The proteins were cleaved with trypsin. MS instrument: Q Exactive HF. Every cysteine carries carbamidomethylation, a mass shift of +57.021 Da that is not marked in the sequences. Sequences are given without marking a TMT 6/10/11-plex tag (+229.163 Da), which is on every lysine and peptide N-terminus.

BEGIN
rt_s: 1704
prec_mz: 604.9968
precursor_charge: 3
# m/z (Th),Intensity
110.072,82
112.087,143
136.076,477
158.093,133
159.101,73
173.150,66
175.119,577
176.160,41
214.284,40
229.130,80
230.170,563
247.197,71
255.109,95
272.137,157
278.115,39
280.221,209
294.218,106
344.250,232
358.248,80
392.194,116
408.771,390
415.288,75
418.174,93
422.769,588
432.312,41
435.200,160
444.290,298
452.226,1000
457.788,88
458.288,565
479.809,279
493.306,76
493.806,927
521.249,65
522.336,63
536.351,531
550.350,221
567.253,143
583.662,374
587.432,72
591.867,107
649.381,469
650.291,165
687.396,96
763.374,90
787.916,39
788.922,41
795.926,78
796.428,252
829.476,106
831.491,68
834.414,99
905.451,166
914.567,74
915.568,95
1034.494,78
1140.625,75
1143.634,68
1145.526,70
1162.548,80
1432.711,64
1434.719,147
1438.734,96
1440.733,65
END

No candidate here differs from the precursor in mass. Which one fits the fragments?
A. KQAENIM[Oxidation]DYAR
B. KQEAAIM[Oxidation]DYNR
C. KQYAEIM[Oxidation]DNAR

(B)
Matched b and y ions: 6 for A, 11 for B and 4 for C.

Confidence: confident
Annotated peaks: 175.119 y1; 452.226 y3; 567.253 y4; 587.432 b1; 294.218 b1++; 358.248 b2++; 422.769 b3++; 915.568 b4; 458.288 b4++; 493.806 b5++; 550.350 b6++; 158.093 y1-NH3; 272.137 y2-NH3; 435.200 y3-NH3; 650.291 y5-CH4SO; 763.374 y6-CH4SO; 834.414 y7-CH4SO; 905.451 y8-CH4SO; 1034.494 y9-CH4SO; 1162.548 y10-CH4SO; 583.662 parent-CH4SO+++; 278.115 int(YN); 112.087 immonium R-NH3; 136.076 immonium Y; 230.170 cleaved tag